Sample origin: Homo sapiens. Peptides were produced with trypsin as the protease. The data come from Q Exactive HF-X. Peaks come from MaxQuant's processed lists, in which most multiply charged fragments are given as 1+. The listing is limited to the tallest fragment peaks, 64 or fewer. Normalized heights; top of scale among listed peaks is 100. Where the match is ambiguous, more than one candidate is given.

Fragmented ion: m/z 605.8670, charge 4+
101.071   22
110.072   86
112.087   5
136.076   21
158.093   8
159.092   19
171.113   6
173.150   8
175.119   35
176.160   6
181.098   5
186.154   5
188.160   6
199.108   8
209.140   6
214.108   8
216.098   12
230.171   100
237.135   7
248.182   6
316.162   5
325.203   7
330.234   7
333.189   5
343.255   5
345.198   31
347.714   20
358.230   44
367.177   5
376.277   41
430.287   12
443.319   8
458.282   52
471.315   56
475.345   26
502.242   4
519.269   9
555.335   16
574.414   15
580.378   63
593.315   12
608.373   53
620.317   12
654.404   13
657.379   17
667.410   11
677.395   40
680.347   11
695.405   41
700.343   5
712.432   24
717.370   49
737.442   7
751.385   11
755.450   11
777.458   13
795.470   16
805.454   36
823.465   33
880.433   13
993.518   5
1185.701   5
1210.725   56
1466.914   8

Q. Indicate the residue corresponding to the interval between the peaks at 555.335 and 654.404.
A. The spacing comes out at 99.069. That corresponds to valine (V), residue mass 99.068.

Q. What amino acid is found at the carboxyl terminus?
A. Lysine (K)

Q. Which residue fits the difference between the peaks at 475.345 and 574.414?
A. The distance between the peaks is 99.069, which fits the residue mass of valine (V), 99.068.

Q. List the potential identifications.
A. [TMT6plex]-DIPVTAQPSK[TMT6plex]DVHVVK[TMT6plex], probability 0.99

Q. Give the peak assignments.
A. 101.071 Q immonium, 110.072 H immonium, 230.171 whole tag, 345.198 b(1)+, 376.277 y(1)+, 430.287 a(2)+, 458.282 b(2)+, 475.345 y(2)+, 555.335 b(3)+, 574.414 y(3)+, 654.404 b(4)+, 657.379 int PSK[TMT6plex]D, 737.442 b(5)-H2O+, 755.450 b(5)+, 1210.725 p++, 1466.914 y(9)+

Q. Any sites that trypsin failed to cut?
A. 1 skipped, after K10.

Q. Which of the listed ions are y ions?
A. y1, y2, y3 and y9.

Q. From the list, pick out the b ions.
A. b1, b2, b3, b4 and b5.